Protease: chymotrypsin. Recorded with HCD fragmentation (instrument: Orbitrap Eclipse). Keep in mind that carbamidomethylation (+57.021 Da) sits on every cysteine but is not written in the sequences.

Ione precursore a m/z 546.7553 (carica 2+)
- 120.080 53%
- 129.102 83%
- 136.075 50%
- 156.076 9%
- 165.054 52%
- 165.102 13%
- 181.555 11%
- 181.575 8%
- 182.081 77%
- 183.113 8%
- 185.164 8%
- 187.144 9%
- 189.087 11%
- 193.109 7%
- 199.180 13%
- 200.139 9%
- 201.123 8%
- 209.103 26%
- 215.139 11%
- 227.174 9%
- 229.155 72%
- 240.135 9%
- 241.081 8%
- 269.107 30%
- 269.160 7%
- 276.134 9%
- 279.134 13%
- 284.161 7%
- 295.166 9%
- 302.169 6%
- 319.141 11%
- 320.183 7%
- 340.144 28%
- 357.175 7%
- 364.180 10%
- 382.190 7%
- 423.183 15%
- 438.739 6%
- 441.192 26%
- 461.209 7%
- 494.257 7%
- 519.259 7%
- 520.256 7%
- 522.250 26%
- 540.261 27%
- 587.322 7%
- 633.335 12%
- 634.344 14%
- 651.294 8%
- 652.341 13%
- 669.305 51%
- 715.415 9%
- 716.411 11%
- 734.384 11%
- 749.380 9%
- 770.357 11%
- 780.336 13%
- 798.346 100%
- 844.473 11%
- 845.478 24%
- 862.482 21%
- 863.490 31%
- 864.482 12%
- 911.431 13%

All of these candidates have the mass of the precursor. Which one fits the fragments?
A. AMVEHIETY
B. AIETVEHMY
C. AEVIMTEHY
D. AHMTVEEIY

D (AHMTVEEIY). Counting the matched b and y ions gives 2 for A, 2 for B, 3 for C and 9 for D.

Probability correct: 99%
Marked peaks: imm Y at 136.075, y1 at 182.081, b2 at 209.103, y2 at 295.166, b3 at 340.144, b4-H2O at 423.183, b4 at 441.192, int. MTVE at 461.209, b5-H2O at 522.250, b5 at 540.261, b6-H2O at 651.294, b6 at 669.305, a7 at 770.357, b7-H2O at 780.336, b7 at 798.346, b8 at 911.431